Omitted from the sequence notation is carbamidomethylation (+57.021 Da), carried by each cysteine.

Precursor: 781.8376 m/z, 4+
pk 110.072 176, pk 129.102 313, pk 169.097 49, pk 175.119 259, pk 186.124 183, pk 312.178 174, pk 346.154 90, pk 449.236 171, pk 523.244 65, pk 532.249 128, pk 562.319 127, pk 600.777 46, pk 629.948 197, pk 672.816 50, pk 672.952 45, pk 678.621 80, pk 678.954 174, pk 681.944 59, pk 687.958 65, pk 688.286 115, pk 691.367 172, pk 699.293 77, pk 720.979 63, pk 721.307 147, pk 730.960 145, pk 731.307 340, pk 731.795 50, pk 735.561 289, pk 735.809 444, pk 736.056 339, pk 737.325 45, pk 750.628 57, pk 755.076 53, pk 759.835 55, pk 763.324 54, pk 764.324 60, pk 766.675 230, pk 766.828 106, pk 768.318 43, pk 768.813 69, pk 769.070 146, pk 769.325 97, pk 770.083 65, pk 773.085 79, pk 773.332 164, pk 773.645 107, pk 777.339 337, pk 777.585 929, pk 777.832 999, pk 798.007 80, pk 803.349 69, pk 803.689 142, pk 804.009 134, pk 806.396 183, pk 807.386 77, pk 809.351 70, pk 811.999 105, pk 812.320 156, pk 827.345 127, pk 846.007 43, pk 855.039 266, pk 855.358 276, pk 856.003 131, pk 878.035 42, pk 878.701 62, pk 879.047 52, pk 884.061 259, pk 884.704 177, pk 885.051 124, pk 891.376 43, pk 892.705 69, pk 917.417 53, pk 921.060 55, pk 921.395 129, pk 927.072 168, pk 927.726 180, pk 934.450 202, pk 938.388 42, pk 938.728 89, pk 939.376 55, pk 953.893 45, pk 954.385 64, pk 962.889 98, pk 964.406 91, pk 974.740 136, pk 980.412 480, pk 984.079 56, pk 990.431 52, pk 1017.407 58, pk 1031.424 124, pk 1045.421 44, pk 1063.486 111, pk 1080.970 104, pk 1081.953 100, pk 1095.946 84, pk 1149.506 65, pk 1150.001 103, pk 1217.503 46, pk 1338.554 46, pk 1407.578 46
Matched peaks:
y1+ +R: 175.119
y2+ +H: 312.178
y3+ +H: 449.236
y4+ +L: 562.319
y5+ +E: 691.367
y6+ +D: 806.396
y7+ +Q: 934.450
y8+ +E: 1063.486
y8++: 532.249
y9++ +H: 600.777
y11++ +GS: 672.816
y12++ +E: 737.325
y15+++ +ERE: 629.948
y16+++ +E: 672.952
y18++ +GS: 1080.970
y18+++: 720.979
y19++ +H: 1149.506
y19+++: 766.675
y20+++ +Q: 809.351
y21+++ +H: 855.039
y22+++ +S: 884.061
y23+++ +E: 927.072
y24+++ +C: 980.412
y24++++: 735.561
b2+ +GK: 186.124
b3+ +C: 346.154
b6+ +ESH: 699.293
b7+ +Q: 827.345
b8+ +H: 964.406
b17++: 962.889
b18++ +H: 1031.424
b18+++: 687.958
b19++ +E: 1095.946
b19+++: 730.960
b20+++ +Q: 773.645
b21++ +D: 1217.503
b21+++: 811.999
b23++ +EL: 1338.554
b23+++: 892.705
b24+++ +H: 938.388
b25+++ +H: 984.079
y7-NH3+: 917.417
y8-H2O++: 523.244
b2-NH3+: 169.097
b17-H2O++: 953.893
b17-NH3++: 954.385
precursor-H2O++++: 777.339
precursor-NH3++++: 777.585
immonium H: 110.072
b18+++ iso1: 688.286
y18+++ iso1: 721.307
y24++++ iso1: 735.809
y24++++ iso2: 736.056
precursor-NH3++++ iso1: 777.832
b24+++ iso1: 938.728
y19++ iso1: 1150.001
Best match: GKCESHQHGSEEREEGSHEQDELHHR, 0.99
Modifications: only the fixed ones; Calculated monoisotopic mass: 3123.3197 Da; Mass error: +0.5 ppm; Observed mass: 3123.321 Da

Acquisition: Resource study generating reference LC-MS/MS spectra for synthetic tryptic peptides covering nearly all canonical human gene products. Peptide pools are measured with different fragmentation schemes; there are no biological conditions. Sample conditions: run type: standard. Fragmentation was done with HCD. The sample consists of synthetic peptides.